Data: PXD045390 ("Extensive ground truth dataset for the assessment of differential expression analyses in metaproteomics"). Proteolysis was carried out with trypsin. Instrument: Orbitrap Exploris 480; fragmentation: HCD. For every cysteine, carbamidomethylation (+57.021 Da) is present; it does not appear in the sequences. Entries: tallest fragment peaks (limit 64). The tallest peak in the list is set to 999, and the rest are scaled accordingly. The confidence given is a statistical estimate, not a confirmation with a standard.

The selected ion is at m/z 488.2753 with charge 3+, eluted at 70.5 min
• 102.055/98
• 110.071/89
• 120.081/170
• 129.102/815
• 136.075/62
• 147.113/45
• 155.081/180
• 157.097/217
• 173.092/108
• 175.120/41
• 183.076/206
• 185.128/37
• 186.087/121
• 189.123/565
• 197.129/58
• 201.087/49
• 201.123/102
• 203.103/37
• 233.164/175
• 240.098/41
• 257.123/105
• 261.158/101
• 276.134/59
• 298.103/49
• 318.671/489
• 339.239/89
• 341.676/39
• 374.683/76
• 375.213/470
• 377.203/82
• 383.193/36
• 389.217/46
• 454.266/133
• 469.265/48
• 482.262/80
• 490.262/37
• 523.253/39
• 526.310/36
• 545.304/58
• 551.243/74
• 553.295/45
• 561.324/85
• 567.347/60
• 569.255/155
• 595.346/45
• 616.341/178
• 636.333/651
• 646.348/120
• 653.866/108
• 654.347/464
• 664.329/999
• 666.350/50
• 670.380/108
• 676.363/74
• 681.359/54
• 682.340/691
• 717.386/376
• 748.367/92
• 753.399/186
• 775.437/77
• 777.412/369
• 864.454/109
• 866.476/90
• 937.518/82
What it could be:
  GVGQALALHAVEAAR - very high, 99%
Modified residues: none
Calculated monoisotopic mass: 1461.8052 Da
Precursor error: -0.8 ppm
Share of listed intensity explained: 28%
Observed mass: 1461.804 Da
Order not shown by the fragments: G1-V2, G3-Q4, A5-L6, V11-A14
Peak annotations:
| m/z | ion |
|---|---|
| 102.055 | E immonium |
| 110.071 | H immonium |
| 129.102 | a2 |
| 157.097 | b2 |
| 175.120 | y1 |
| 257.123 | internal GQA |
| 377.203 | y7^2 |
| 469.265 | y9^2 |
| 545.304 | y5 |
| 561.324 | y11^2 |
| 616.341 | y6 |
| 636.333 | b14-NH3^2 |
| 653.866 | y13^2 |
| 753.399 | y7 |
| 866.476 | y8 |
| 937.518 | y9 |